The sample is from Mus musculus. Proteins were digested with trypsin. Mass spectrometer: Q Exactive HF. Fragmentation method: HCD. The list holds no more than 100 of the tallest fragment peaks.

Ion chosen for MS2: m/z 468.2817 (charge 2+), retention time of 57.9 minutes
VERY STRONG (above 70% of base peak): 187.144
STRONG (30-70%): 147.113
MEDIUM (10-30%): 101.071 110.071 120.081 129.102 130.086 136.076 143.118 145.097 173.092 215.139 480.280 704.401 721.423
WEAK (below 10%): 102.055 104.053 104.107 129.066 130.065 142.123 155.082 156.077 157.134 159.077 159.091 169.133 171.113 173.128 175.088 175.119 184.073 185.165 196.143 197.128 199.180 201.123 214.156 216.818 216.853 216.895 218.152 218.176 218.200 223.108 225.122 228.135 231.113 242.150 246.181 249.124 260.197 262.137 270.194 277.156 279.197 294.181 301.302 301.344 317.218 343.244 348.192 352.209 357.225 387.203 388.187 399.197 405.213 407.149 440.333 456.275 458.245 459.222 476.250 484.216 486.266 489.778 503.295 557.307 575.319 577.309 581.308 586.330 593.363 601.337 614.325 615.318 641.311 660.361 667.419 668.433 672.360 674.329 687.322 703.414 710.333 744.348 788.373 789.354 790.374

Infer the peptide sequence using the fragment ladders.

The precursor appears at m/z 468.2817 with charge 2+; its neutral mass is 934.549 Da.

Reading from the C-terminal end, the y series starts at water plus a proton (19.018):
y1 147.113: +128.095 = K
y2 246.181: +99.068 = V
y3 317.218: +71.037 = A
y4 480.280: +163.062 = Y
y5 593.363: +113.083 = L/I
y6 721.423: +128.060 = Q
The last y ion falls 214.13 short of MH+, which corresponds to a gap that could be L/I + T

Partial sequence: [214.13]QLYAVK. L is written for L/I.

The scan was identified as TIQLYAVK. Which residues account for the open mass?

TI weighs 214.132, for the gap of 214.13.
Whole peptide: calculated 934.549 Da, measured 934.549.

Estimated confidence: 99%
Assignments: {"101.07": "Q immonium", "129.10": "y1-18", "130.09": "y1-17", "136.08": "Y immonium", "147.11": "y1", "187.14": "a2", "197.13": "b2-18", "215.14": "b2", "246.18": "y2", "317.22": "y3", "348.19": "LYA internal", "405.21": "QLY internal", "476.25": "QLYA internal", "480.28": "y4", "593.36": "y5", "601.34": "b5-18", "704.40": "y6-17", "721.42": "y6"}